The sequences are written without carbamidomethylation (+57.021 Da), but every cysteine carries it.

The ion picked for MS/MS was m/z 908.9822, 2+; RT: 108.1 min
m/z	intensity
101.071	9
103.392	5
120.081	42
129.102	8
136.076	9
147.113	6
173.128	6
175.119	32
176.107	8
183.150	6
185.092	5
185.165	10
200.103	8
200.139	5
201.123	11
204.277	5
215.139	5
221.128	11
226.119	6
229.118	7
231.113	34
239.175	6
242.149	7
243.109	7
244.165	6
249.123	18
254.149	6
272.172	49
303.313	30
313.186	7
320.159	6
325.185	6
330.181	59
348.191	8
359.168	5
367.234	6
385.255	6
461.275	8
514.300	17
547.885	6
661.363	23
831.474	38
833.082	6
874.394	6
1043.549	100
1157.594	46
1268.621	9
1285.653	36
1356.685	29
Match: FTVLAQNPEGIFDIPR
How sure: 0.99
Other candidates: n/a
Mass error: -1.1 ppm; Bonds covered: 9 of 15; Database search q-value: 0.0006; Observed mass: 1815.950 Da
Assignments:
101.071	9	Q immonium
103.392	5	?
120.081	42	F immonium
129.102	8	?
136.076	9	?
147.113	6	?
173.128	6	int. TV-CO
175.119	32	y1
176.107	8	?
183.150	6	?
185.092	5	?
185.165	10	?
200.103	8	int. AQ
200.139	5	?
201.123	11	int. TV
204.277	5	?
215.139	5	?
221.128	11	a2
226.119	6	?
229.118	7	int. DI
231.113	34	b2-H2O
239.175	6	?
242.149	7	?
243.109	7	int. QN
244.165	6	?
249.123	18	b2
254.149	6	?
272.172	49	y2
303.313	30	?
313.186	7	int. LAQ
320.159	6	?
325.185	6	?
330.181	59	b3-H2O
348.191	8	b3
359.168	5	?
367.234	6	?
385.255	6	y3
461.275	8	b4
514.300	17	b5-H2O
547.885	6	?
661.363	23	?
831.474	38	?
833.082	6	?
874.394	6	?
1043.549	100	y9
1157.594	46	y10
1268.621	9	y11-NH3
1285.653	36	y11
1356.685	29	y12

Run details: Proteolytic enzyme: trypsin. The instrument used was Q Exactive HF.